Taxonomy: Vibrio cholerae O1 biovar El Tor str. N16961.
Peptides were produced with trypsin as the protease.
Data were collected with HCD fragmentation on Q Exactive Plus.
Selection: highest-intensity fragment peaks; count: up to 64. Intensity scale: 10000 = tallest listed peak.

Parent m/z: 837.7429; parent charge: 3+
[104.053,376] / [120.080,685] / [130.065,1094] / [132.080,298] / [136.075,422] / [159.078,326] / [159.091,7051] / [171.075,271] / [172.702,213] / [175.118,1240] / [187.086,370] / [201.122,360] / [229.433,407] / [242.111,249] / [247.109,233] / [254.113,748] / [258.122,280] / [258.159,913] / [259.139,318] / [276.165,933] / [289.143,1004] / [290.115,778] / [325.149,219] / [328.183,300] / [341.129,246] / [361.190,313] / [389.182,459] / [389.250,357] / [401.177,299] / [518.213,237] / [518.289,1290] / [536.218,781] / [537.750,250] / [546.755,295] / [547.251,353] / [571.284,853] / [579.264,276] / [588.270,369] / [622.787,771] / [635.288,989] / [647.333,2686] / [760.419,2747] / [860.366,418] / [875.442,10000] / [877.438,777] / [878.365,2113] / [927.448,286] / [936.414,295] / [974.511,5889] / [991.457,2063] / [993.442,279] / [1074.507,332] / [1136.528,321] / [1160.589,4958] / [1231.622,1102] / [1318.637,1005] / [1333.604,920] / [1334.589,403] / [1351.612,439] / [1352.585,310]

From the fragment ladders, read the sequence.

The precursor's neutral mass is 2510.207 Da, given m/z 837.7429 and charge 3+.

y series, C-terminal residue first, counted from water plus a proton (19.018):
y1 175.118: +156.100 = R
y2 276.165: +101.047 = T
y3 389.250: +113.085 = L/I
y4 518.289: +129.039 = E
y5 647.333: +129.044 = E
y6 760.419: +113.086 = L/I
y7 875.442: +115.023 = D
y8 974.511: +99.069 = V
y9 1160.589: +186.078 = W
y10 1231.622: +71.033 = A
y11 1318.637: +87.015 = S
From the last y ion to the whole peptide (MH+): 1192.58 = an open gap

We read the b series from the N-terminus, starting from a proton (1.007):
b2 159.078: +158.071 = a gap, perhaps A + S, or G + T
b3 290.115: +131.037 = M
b4 389.182: +99.067 = V
b5 536.218: +147.036 = M(+15.99)
b6 635.288: +99.070 = V
b ion 878.365: +243.077 = a gap, perhaps D + Q, or E + N
b ion 991.457: +113.092 = L/I
b ion 1351.612: +360.155 = an open gap

The complement of y 1318.637 lies 202.13 from b 991.457: an open gap

These steps get as far as [158.071]MVM[Oxidation]V[243.077]L[202.13]SAWVDLEELTR, leaving the gaps open. I and L are not distinguished.

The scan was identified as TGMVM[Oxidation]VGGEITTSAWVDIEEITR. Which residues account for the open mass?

158.071 Da is TG, whose residues add up to 158.069.
243.077 Da is GGE, whose residues add up to 243.086.
202.13 Da is TT, whose residues add up to 202.095.
The peptide's calculated mass is 2510.203 Da.

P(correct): 0.99
Peak annotations: immonium M = 104.053, b2 = 159.078, immonium W = 159.091, y1 = 175.118, int VM[Oxidation] = 247.109, int AW = 258.122, y2-H2O = 258.159, y2-NH3 = 259.139, y2 = 276.165, b3 = 290.115, int VDI = 328.183, a4 = 361.190, b4 = 389.182, y3 = 389.250, int WVD = 401.177, b5-H2O = 518.213, y4 = 518.289, b5 = 536.218, b6-CH4SO = 571.284, b6 = 635.288, y5 = 647.333, y6 = 760.419, b9-H2O = 860.366, y7 = 875.442, b9 = 878.365, y8 = 974.511, b10 = 991.457, b11-H2O = 1074.507, y9 = 1160.589, y10 = 1231.622, y11 = 1318.637, b14-H2O = 1333.604, b14 = 1351.612